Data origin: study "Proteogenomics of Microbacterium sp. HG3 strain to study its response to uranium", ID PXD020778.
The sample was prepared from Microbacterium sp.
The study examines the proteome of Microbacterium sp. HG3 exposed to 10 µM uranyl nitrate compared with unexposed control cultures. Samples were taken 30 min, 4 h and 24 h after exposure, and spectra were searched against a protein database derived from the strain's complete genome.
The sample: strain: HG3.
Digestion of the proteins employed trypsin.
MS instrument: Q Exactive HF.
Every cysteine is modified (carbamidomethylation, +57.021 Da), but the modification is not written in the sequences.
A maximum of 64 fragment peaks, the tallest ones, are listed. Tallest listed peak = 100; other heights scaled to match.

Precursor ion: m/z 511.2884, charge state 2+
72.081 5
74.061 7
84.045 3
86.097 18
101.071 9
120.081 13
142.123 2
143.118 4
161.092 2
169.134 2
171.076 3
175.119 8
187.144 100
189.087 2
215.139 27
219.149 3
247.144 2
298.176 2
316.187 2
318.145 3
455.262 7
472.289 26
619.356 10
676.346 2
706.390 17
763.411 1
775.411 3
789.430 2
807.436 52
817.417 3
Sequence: TLTSFPSIR (99%)
Elemental formula: C46H76N12O14; Calculated monoisotopic mass: 1020.5604 Da; Mass error: +1.8 ppm; Explained intensity: 87%; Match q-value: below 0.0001; Neutral mass: 1020.562 Da; Stretches of unproven order: T1-L2, P6-I8
Peak annotations: 175.119: y1, 472.289: y4, 619.356: y5, 706.390: y6, 807.436: y7, 215.139: b2, 316.187: b3, 455.262: y4-17, 789.430: y7-18, 298.176: b3-18, 74.061: a1, 187.144: a2, 161.092: internal TS-28, 171.076: internal TS-18, 189.087: internal TS, 86.097: imm L/I, 120.081: imm F